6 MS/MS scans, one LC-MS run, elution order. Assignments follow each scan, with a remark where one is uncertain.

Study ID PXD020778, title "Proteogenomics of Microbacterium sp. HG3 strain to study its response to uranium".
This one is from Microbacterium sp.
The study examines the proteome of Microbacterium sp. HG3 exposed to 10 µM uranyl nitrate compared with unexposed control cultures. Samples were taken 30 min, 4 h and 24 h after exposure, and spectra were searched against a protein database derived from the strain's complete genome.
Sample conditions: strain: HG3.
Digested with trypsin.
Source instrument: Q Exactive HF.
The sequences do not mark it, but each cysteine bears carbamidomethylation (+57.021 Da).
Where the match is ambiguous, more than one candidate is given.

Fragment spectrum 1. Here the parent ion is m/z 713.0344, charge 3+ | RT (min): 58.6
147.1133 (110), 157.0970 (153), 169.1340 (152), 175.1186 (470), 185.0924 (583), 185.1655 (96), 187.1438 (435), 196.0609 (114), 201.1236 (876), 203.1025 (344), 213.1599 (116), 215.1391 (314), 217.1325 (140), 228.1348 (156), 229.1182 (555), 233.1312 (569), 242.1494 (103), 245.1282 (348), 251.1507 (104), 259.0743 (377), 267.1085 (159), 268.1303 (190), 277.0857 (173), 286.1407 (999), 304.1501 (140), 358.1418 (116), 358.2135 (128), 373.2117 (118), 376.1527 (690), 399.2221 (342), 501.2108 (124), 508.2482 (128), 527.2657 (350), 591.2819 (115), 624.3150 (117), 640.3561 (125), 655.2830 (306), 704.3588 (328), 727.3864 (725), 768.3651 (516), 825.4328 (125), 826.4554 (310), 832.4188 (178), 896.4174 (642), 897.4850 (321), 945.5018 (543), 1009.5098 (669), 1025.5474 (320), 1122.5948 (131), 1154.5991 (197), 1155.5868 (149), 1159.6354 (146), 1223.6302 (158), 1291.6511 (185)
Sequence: VEM[+15.9949]LPFLHEQAVSITNHR (confidence 0.99)
Assignments:
y1 175.12
y4 527.27
y5 640.36
y6 727.39
y7 826.46
y8 897.49
y9 1025.55
y10 1154.60
y11 1291.65
b2 229.12
b3 376.15
b3-H2O 358.14
a2 201.12
internal LPF 358.21
internal LHEQ 508.25
internal PFLHE 624.32

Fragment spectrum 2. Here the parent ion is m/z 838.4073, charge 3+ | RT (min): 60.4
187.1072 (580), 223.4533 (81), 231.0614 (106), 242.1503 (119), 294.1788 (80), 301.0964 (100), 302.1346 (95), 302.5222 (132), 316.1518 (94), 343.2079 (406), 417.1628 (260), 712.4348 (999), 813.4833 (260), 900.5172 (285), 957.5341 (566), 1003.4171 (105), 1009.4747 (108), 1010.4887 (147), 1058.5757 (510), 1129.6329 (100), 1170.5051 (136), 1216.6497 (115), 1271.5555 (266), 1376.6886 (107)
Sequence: unassigned

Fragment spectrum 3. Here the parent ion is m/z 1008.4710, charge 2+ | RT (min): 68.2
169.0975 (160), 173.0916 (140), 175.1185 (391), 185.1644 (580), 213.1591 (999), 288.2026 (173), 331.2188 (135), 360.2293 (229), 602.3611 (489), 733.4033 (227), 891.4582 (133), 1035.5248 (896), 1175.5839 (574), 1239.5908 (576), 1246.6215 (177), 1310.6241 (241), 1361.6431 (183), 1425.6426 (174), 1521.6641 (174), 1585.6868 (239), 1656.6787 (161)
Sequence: IVFACDAGM[+15.9949]GSSAMGASVLR (confidence 0.99)
Assignments:
y1 175.12
y2 288.20
y6 602.36
y7 733.40
y9 891.46
y11 1035.52
y13 1239.59
y14 1310.62
y15 1425.64
y16 1585.69
b2 213.16
b3 360.23
y13-CH4SO 1175.58
y14-CH4SO 1246.62
y15-CH4SO 1361.64
a2 185.16

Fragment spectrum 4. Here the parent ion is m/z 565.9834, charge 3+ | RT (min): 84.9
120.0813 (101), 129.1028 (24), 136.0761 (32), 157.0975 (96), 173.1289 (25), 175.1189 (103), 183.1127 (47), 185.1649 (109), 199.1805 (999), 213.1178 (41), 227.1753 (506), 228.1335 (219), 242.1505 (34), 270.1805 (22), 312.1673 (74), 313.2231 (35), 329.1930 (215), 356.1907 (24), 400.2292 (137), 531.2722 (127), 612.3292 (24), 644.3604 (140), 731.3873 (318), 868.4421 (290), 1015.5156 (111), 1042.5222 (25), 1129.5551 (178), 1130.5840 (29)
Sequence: LLVGALNFHSLMAPGR (confidence 0.99)
Assignments:
y1 175.12
y3 329.19
y4 400.23
y5 531.27
y6 644.36
y7 731.39
y8 868.44
y9 1015.52
y10 1129.56
b2 227.18
y3-NH3 312.17
a2 199.18
internal VG-CO 129.10
internal VG 157.10
internal LN 228.13
internal GAL 242.15
internal LVG 270.18
internal GALN 356.19
F immonium 120.08

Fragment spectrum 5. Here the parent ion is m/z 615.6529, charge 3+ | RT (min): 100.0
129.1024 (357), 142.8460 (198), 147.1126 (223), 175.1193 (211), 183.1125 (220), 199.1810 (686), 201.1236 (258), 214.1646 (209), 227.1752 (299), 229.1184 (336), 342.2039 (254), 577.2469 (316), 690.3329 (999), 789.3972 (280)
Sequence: LLDLSNATEVVLDEADK (confidence 0.90)
Assignments:
y1 147.11
y5 577.25
y6 690.33
y7 789.40
b2 227.18
b3 342.20
y1-H2O 129.10
a2 199.18
internal LS-H2O 183.11
internal LS 201.12
internal LD 229.12

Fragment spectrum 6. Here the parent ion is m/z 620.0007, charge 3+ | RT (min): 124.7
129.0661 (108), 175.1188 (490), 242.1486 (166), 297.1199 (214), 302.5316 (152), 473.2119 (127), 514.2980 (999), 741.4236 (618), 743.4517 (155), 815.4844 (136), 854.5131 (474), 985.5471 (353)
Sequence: EGQGFIQLMLNLPLER (confidence 0.90)
Assignments:
y1 175.12
y4 514.30
y6 741.42
y7 854.51
y8 985.55
b3-H2O 297.12
internal IQ 242.15